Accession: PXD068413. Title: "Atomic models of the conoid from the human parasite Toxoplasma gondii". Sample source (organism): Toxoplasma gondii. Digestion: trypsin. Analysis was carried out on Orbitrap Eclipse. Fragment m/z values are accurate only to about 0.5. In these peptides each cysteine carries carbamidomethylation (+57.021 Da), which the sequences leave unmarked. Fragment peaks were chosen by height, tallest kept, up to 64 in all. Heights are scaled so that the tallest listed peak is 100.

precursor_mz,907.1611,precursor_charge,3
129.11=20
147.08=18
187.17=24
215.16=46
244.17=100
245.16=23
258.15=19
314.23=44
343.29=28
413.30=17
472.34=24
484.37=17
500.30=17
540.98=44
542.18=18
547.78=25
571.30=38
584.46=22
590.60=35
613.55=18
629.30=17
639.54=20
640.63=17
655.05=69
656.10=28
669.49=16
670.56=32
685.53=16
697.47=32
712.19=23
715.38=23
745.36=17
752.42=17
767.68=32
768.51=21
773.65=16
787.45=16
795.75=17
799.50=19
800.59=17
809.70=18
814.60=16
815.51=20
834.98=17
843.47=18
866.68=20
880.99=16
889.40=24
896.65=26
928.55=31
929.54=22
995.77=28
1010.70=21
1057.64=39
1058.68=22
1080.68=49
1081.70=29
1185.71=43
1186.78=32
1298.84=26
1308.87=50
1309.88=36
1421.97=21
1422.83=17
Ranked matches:
#1 DVVVEKPLEAVEILQEEEVVEVPK 99%
Elemental formula: C122H203N27O42; Theoretical neutral mass: 2718.4579 Da; Matched intensity: 62%; Backbone bonds with an ion: 16 of 23; Protein match: Alveolin domain containing intermediate filament IMC4 (ALV4, A0A125YPZ0); Protein positions: 170-193; Protein's organism: Toxoplasma gondii
Ions assigned: 129.11 = y1-H2O+, 147.08 = y1+, 187.17 = a2+, 215.16 = b2+, 244.17 = y2+, 314.23 = b3+, 343.29 = y3+, 413.30 = b4+, 472.34 = y4+, 540.98 = b10++, 571.30 = y5+, 590.60 = b11++, 655.05 = b12++, 670.56 = y6+ or b6+, 697.47 = y12-H2O++, 767.68 = b7+ or b14++, 799.50 = y7+, 896.65 = b16++, 928.55 = y8+, 929.54 = y8+ M+1, 1057.64 = y9+, 1058.68 = y9+ M+1, 1080.68 = b10+, 1081.70 = b10+ M+1, 1185.71 = y10+, 1186.78 = y10+ M+1, 1298.84 = y11+, 1308.87 = b12+, 1309.88 = b12+ M+1, 1421.97 = b13+, 1422.83 = b13+ M+1